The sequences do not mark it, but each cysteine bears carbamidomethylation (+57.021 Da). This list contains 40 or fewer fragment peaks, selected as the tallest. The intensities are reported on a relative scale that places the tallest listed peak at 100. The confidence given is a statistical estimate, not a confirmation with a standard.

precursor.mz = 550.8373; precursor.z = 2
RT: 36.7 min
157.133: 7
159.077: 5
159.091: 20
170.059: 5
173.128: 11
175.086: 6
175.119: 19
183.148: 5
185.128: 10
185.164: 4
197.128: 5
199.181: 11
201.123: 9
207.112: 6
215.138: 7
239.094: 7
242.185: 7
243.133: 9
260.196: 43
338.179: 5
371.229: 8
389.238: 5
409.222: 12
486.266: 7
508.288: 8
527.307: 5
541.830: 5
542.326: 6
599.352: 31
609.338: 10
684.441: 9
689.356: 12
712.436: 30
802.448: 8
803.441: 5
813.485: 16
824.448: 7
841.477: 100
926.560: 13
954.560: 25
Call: LSRELLELK
Conf.: 40%
Other possibilities: LSRELELLK, 35%
Precursor neutral mass: 1099.660 Da
Ion assignments for the first candidate: 173.128 is a2+, 201.123 is b2+, 215.138 is internal EL-CO, 242.185 is y2-H2O+, 243.133 is internal EL, 260.196 is y2+, 371.229 is y3-H2O+, 389.238 is y3+, 486.266 is b4+, 541.830 is precursor-H2O++, 542.326 is precursor-NH3++, 599.352 is b5+, 684.441 is a6+, 712.436 is b6+, 813.485 is a7+, 824.448 is b7-NH3+, 841.477 is b7+, 926.560 is a8+, 954.560 is b8+

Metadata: Source species: Nicotiana benthamiana. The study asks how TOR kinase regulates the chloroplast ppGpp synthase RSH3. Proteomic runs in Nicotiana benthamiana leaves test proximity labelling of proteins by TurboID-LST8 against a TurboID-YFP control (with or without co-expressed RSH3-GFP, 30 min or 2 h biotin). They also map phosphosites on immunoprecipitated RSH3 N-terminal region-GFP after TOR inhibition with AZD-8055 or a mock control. Sample details: material: leaf; treatment: biotin labelling; time: 30 min; extract: streptavidin enrichment of biotinylated proteins. The protease used was trypsin. Precursors were fragmented using HCD; instrument: Q Exactive.